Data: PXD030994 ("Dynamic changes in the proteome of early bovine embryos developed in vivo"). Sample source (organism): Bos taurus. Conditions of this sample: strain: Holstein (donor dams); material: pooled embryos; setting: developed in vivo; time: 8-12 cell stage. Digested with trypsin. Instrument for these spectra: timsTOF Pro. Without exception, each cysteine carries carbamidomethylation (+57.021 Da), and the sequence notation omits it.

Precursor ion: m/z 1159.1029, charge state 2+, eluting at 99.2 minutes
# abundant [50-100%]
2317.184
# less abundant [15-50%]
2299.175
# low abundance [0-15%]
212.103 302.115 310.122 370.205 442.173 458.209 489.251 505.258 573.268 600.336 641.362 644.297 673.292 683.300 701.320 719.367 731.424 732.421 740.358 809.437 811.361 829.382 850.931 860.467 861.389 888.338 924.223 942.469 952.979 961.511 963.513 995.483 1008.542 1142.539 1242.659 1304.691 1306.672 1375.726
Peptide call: WDLSAQQIAELTTELIEQTK
How sure: very strong
Chemical formula: C102H165N25O36
Error: +2.7 ppm
Source protein: Thimet oligopeptidase (THOP1, Q1JPJ8)
Protein positions: 26-45
Protein's organism: Bos taurus
Peak annotations: b2 (302.115); int QQI (370.205); y4 (505.258); b5 (573.268); y5-H2O (600.336); b6 (701.320); y6 (731.424); b7-H2O (811.361); b7 (829.382); y7 (860.467); b8 (942.469); y8 (961.511); b9-H2O (995.483); y18++ (1008.542); b10 (1142.539); y11 (1304.691); y12 (1375.726); prec (2317.184)